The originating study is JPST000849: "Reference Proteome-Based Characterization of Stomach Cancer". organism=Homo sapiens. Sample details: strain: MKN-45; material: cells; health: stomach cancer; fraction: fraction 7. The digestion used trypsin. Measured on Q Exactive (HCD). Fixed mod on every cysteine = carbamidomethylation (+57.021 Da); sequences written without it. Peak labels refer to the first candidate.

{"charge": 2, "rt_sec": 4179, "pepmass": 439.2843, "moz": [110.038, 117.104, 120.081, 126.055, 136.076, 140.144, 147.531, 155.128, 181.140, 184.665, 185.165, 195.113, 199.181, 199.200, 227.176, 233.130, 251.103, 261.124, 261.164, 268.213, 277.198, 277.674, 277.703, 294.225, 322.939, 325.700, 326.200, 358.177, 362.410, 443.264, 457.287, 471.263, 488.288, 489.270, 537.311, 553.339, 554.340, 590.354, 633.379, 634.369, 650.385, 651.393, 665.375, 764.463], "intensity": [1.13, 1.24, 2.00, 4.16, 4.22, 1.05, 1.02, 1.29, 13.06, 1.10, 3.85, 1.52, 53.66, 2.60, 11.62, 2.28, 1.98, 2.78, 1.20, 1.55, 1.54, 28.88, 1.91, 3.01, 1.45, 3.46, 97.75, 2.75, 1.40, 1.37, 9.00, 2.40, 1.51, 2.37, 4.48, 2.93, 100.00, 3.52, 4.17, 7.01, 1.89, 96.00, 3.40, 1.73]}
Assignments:
mz,ion
181.140,y1
294.225,y2
457.287,y3
554.340,y4
277.674,y4^2+
651.393,y5
326.200,y5^2+
227.176,b2
277.198,y2-NH3
537.311,y4-NH3
634.369,y5-NH3
199.181,a2
195.113,int(PP)
233.130,int(PY-CO)
261.124,int(PY)
358.177,int(PPY)
471.263,int(LPPY)
136.076,imm Y
Candidate: LLPPYLR[Label:13C(6)] (prob. 99%)
Modifications: a heavy SILAC label on R7 | Formula: C37[13C]6H70N10O9 | Backbone bonds with an ion: 5 of 6 | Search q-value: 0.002 | Species: Homo sapiens | Neutral mass: 876.554 Da | Order not fixed by the main ion series: none